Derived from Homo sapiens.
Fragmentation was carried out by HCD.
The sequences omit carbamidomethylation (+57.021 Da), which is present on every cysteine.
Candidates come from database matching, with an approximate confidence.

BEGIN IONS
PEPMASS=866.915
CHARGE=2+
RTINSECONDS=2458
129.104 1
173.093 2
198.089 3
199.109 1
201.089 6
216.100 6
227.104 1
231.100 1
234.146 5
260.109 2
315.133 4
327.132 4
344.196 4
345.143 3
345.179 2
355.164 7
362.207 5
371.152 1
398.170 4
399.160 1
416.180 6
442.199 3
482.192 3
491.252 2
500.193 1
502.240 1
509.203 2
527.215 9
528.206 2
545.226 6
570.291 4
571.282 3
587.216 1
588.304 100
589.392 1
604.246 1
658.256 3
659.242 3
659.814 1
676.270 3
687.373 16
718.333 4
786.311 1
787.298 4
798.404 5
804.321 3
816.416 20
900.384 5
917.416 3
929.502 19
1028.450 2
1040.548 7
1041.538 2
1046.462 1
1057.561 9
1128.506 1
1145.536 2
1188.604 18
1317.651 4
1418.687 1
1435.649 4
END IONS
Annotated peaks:
y2 +SK: 234.146
y3 +Q: 362.207
y4 +E: 491.252
y5 +P: 588.304
y6 +V: 687.373
y7 +E: 816.416
y8 +I: 929.502
y9 +Q: 1057.561
y10 +M: 1188.604
y11 +E: 1317.651
y12 +T: 1418.687
b2 +AE: 201.089
b3 +N: 315.133
b4 +T: 416.180
b5 +E: 545.226
b6 +M: 676.270
b7 +Q: 804.321
b8 +I: 917.416
b9 +E: 1046.462
b10 +V: 1145.536
y1-18: 129.104
y3-18: 344.196
y3-17: 345.179
y5-18: 570.291
y5-17: 571.282
y7-18: 798.404
y9-17: 1040.548
b4-18: 398.170
b4-17: 399.160
b5-18: 527.215
b5-17: 528.206
b6-18: 658.256
b6-17: 659.242
b7-18: 786.311
b7-17: 787.298
b8-17: 900.384
b9-18: 1028.450
b10-17: 1128.506
a2: 173.093
internal NT-18: 198.089
internal PE-28: 199.109
internal NT: 216.100
internal PE: 227.104
internal TE: 231.100
internal MQ: 260.109
internal ENT-18: 327.132
internal ENT: 345.143
internal PEQ: 355.164
internal PEQS: 442.199
internal EMQI: 502.240
Rank 1: AENTEMQIEVPEQSK
P(correct): 0.99
Mods: none
Calculated monoisotopic mass: 1731.7985 Da
Intensity explained: 94%